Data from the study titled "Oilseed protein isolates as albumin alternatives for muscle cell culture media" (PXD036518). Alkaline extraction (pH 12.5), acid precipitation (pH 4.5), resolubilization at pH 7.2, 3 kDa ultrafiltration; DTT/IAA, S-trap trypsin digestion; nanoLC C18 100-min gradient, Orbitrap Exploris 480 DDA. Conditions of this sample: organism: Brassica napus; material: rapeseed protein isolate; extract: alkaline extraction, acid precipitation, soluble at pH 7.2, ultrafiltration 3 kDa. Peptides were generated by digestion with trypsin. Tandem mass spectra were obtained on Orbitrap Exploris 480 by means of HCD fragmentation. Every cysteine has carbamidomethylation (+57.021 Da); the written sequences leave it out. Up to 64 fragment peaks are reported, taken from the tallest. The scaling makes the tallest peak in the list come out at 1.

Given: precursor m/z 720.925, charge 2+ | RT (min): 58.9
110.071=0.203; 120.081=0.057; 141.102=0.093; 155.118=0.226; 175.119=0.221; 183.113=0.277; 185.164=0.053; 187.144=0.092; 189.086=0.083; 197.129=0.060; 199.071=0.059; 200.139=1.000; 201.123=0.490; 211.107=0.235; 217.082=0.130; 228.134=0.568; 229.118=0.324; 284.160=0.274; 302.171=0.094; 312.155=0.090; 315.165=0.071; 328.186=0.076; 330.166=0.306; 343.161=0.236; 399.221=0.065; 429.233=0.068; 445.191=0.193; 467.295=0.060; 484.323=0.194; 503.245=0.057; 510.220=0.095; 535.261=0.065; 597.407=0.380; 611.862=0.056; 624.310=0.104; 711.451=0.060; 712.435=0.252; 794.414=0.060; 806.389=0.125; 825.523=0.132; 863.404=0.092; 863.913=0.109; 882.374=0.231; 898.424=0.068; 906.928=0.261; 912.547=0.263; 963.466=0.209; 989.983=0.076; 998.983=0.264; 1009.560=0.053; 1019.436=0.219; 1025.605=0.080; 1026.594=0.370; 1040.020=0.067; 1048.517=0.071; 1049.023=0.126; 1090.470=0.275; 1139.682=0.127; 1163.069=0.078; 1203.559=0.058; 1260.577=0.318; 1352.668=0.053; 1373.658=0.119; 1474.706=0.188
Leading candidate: ISTLNSLN[Deamidated]LPVLR, confident
Molecular formula: C64H113N17O20; Calculated mass: 1439.8348 Da; Share of listed intensity explained: 31%; Bonds covered: 9 of 12; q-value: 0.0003
Labelled peaks:
175.119,y1
183.113,b2-H2O
201.123,b2
284.160,b3-H2O
302.171,b3
315.165,internal-LNS
429.233,internal-SLN[Deamidated]L
467.295,y4-NH3
484.323,y4
597.407,y5
611.862,y11-H2O^2+
712.435,y6
825.523,y7
912.547,y8
1009.560,y9-NH3
1026.594,y9
1139.682,y10